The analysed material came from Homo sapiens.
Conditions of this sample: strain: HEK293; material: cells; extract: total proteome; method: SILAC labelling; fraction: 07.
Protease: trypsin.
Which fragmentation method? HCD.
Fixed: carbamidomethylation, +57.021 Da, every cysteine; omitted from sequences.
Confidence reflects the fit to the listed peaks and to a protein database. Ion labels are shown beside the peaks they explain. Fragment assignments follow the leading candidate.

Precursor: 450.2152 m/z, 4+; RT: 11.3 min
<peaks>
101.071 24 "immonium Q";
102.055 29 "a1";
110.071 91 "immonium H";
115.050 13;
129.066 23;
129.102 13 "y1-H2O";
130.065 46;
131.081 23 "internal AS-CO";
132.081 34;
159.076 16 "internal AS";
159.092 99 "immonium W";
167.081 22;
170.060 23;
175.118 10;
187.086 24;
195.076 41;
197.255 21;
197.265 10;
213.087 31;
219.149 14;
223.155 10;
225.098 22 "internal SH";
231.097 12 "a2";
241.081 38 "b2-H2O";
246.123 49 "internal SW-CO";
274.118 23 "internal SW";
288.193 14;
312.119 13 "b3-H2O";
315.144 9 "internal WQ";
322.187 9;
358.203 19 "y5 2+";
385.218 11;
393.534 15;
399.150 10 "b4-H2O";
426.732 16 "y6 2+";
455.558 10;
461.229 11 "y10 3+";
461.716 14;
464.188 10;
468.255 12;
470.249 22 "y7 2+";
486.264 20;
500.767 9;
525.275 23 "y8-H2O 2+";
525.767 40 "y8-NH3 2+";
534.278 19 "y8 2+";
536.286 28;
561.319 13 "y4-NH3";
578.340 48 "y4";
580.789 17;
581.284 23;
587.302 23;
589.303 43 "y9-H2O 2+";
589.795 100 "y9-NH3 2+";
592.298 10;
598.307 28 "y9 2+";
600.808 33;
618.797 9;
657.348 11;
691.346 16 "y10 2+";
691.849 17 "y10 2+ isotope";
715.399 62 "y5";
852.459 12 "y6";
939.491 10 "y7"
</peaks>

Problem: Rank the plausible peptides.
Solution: EEASWQQSHHQFRK (high, 99%)

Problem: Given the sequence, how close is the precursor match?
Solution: Error -1.4 ppm vs. calculated m/z 450.2158.

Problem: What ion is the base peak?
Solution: m/z: 589.795 | Ion: y9-NH3 2+ | Description: the last 9 residues (QQSHHQFRK), charge 2+ after loss of ammonia

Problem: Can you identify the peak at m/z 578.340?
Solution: The ion at m/z 578.340 is y4, corresponding to the last 4 residues (QFRK), charge 1+.